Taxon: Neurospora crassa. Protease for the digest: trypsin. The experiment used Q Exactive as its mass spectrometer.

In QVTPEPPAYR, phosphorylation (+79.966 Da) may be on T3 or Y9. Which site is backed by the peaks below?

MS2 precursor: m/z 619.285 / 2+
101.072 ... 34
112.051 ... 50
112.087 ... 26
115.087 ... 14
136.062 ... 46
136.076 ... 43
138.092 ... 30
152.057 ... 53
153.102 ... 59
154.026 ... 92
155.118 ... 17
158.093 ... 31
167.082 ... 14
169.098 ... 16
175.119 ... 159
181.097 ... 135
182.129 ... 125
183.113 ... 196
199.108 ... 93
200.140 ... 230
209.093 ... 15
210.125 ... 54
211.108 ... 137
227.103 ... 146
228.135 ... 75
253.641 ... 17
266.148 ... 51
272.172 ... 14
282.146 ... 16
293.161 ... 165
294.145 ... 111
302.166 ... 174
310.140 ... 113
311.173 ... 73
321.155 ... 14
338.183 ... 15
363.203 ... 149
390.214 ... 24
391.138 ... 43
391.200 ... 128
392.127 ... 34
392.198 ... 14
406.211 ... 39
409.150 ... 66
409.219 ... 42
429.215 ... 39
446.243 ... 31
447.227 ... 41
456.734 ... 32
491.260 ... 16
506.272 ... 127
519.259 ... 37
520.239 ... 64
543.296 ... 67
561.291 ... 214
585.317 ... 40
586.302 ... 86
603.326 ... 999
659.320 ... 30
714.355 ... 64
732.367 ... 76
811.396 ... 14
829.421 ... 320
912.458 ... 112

For y5^2 at 302.166, y5 at 603.326 and y7 at 829.421, T3 gives a match and placement on Y9 gives none. Modification site T3, peptide QVT(+79.97)PEPPAYR.

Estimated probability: 0.99
Peak identities:
ion	m/z
a1	101.072
imm. R-NH3	112.087
imm. Y	136.076
y1-NH3	158.093
int PA	169.098
y1	175.119
int PE-CO	199.108
a2	200.140
int PE-H2O	209.093
b2-H2O	210.125
b2-NH3	211.108
int PE	227.103
b2	228.135
int PPA	266.148
y5^2	302.166
b3-H3PO4	311.173
y2-NH3	321.155
y2	338.183
b3-H2O	391.138
y7-H2O^2	406.211
b3	409.150
y3	409.219
int PPAY	429.215
y8-H3PO4^2	456.734
y4	506.272
y5-NH3	586.302
y5	603.326
y6-H2O	714.355
y6	732.367
y7	829.421
y8-H3PO4	912.458